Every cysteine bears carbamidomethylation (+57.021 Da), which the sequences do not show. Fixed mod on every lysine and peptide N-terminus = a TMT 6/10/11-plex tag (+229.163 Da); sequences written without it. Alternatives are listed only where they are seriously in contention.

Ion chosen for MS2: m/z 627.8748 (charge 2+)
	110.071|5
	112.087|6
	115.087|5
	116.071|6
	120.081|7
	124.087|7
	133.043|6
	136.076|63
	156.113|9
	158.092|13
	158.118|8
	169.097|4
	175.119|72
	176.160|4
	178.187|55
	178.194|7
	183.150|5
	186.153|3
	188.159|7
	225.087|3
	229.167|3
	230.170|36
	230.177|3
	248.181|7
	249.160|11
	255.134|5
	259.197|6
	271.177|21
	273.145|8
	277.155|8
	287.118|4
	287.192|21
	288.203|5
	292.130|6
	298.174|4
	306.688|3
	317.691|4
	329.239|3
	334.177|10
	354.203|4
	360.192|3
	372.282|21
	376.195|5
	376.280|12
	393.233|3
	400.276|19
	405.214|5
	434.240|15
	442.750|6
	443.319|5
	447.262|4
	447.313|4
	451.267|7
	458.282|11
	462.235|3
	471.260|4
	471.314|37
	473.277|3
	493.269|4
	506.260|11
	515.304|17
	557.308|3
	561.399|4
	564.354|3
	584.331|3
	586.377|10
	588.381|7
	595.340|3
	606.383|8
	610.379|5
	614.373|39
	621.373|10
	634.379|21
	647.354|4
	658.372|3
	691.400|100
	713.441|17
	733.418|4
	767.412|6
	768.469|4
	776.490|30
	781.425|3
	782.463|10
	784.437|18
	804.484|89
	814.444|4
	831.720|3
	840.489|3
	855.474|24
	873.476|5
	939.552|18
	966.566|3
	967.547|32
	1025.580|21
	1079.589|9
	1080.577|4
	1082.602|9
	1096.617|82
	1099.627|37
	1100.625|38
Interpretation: GLAYGLYLR
Match confidence: high, 99%
Modified residues: only the fixed ones
Bonds covered: 8 of 8
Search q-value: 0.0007
Source protein: PITH domain-containing protein 1 (PITHD1, Q9GZP4)
Position in protein: 26-34
Order not shown by the fragments: none
Labelled peaks:
* 175.119 = y1 +R
* 288.203 = y2 +L
* 451.267 = y3 +Y
* 564.354 = y4 +L
* 621.373 = y5 +G
* 784.437 = y6 +Y
* 855.474 = y7 +A
* 287.192 = b1 +G
* 400.276 = b2 +L
* 471.314 = b3 +A
* 634.379 = b4 +Y
* 691.400 = b5 +G
* 804.484 = b6 +L
* 967.547 = b7 +Y
* 158.092 = y1-NH3
* 271.177 = y2-NH3
* 434.240 = y3-NH3
* 767.412 = y6-NH3
* 259.197 = a1
* 372.282 = a2
* 443.319 = a3
* 606.383 = a4
* 776.490 = a6
* 939.552 = a7
* 249.160 = internal LY-CO
* 277.155 = internal LY
* 292.130 = internal AYG
* 334.177 = internal YGL
* 405.214 = internal LAYG
* 447.262 = internal GLYL
* 112.087 = immonium R-NH3
* 136.076 = immonium Y
* 230.170 = tag ion

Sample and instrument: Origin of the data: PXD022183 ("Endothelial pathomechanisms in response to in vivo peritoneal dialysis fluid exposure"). Source species: Homo sapiens. Digestion was done with trypsin. Instrument: Q Exactive, HCD.